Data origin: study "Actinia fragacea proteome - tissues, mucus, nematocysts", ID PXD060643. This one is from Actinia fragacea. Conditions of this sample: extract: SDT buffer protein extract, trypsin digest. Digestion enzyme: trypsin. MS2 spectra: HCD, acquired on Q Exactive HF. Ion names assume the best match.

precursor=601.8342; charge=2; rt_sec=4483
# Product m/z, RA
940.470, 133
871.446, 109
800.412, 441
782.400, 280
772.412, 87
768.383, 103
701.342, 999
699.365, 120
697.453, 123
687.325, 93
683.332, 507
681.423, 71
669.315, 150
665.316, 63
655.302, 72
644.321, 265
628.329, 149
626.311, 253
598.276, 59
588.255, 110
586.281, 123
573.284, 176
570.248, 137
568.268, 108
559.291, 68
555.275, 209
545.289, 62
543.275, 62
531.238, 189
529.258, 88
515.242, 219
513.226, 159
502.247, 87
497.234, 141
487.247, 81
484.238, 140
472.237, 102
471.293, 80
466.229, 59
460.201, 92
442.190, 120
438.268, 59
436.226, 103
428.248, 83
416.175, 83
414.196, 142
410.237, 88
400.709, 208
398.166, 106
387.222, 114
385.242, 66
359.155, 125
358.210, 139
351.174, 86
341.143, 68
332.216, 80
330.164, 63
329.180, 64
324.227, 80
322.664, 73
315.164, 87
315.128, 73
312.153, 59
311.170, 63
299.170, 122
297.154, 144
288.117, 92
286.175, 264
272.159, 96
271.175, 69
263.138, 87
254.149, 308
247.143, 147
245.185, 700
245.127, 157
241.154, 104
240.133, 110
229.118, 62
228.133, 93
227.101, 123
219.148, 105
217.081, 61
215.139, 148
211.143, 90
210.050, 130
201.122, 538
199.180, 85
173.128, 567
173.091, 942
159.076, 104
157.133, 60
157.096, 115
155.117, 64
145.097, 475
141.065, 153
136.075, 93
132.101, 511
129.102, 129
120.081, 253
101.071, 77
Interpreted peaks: 701.342 (b8), 173.091 (b2), 245.185 (y2), 173.128 (SL-CO internal), 201.122 (SL internal), 132.101 (y1), 683.332 (b8-H2O), 145.097 (a2), 800.412 (b9), 254.149 (ASL-H2O internal), 782.400 (b9-H2O), 644.321 (b7), 286.175 (b3), 626.311 (b7-H2O), 555.275 (b6-H2O), 573.284 (b6), 141.065 (AS-H2O internal), 215.139 (IT internal), 484.238 (b5-H2O), 940.470 (b11-H2O), 129.102 (GV-CO internal), 359.155 (TDAA internal), 299.170 (AAGV internal), 157.096 (GV internal), 387.222 (b4), 871.446 (b10), 159.076 (AS internal), 272.159 (ASL internal), 228.133 (AGV internal), 288.117 (TDA internal), 772.412 (a9), 315.164 (GVAS internal), 502.247 (b5), 332.216 (y3), 315.128 (DAAG internal), 385.242 (y4-H2O), 330.164 (ITD internal), 545.289 (a6), 217.081 (TD internal), 312.153 (ITD-H2O internal)
Best hit: TAITDAAGVASLL
Estimated probability: 99%
Mass error: -1.3 ppm | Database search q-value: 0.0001 | From protein: 60 kDa heat shock protein, mitochondrial-like (LOC116296731, A0A6P8HZE9) | Position in protein: 536-548 | Neutral mass: 1201.654 Da | Order not shown by the fragments: T1-A2